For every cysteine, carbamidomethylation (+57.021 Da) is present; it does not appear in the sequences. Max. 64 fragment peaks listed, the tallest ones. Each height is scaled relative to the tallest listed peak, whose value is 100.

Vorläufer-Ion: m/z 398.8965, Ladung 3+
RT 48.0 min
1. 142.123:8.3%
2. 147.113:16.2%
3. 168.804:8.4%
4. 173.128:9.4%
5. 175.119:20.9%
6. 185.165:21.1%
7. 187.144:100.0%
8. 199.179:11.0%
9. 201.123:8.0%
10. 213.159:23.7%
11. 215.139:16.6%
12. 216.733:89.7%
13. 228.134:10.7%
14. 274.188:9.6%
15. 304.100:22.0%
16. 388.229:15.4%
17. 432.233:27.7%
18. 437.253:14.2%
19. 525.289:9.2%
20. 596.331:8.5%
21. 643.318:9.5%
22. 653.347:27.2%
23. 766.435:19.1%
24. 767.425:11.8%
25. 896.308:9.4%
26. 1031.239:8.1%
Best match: RFQINVYVR
Confidence: 90%
Modifications: none; Elemental formula: C55H87N17O13; Calculated monoisotopic mass: 1193.6669 Da; Error: +0.6 ppm; Matched intensity: 14%; Backbone bonds with an ion: 4 of 8; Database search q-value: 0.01; Protein match: SCARB2 protein (SCARB2, A6QQP4); Protein positions: 382-390; Taxon: Bos taurus; Stretches of unproven order: R1-Q3, I4-V6
Marked peaks: 432.233 [b3]; 175.119 [y1]; 437.253 [y3]; 274.188 [y2]

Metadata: The sample analysed here came from Bos taurus. Conditions of this sample: material: anterior pituitary; time: 21 weeks of age. Cleaved with trypsin. Instrument used: Q Exactive HF. Fragmentation used: HCD.